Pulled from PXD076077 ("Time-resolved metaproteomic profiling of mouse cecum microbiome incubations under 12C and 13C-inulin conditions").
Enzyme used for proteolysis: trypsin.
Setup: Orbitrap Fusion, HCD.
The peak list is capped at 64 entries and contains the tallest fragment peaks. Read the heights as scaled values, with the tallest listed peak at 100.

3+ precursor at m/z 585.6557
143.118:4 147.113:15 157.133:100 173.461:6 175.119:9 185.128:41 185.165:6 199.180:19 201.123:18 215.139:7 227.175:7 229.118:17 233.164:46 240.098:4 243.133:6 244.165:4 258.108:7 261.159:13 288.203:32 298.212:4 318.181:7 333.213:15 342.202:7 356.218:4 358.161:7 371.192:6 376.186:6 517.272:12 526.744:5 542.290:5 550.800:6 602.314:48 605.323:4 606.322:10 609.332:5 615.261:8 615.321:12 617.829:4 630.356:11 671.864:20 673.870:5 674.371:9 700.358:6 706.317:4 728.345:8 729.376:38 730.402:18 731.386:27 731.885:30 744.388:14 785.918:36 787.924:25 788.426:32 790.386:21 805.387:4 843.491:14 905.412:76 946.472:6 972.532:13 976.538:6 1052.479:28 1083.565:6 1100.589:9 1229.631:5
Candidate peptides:
  ALIDLEQEIKPGDSVK (0.99)
Explained intensity: 51%; Bonds covered: 11 of 15; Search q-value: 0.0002; Residues whose order the peaks leave open: A1-L2, P11-D13, S14-V15
Ions assigned: [(147.113, "y1"), (157.133, "a2"), (185.128, "b2"), (199.180, "internal LI-28"), (201.123, "internal ID-28"), (215.139, "internal LE-28"), (227.175, "internal LI"), (229.118, "internal ID"), (240.098, "internal EQ-18"), (243.133, "internal LE"), (258.108, "internal EQ"), (298.212, "b3"), (333.213, "y3"), (342.202, "internal LID"), (358.161, "internal DLE"), (371.192, "internal LEQ"), (542.290, "y10-17^2"), (550.800, "y10^2"), (602.314, "y6"), (606.322, "y11-18^2"), (615.321, "y11^2"), (671.864, "y12^2"), (729.376, "y13^2"), (730.402, "y7"), (785.918, "y14^2"), (843.491, "y8"), (972.532, "y9"), (1083.565, "y10-17"), (1100.589, "y10"), (1229.631, "y11")]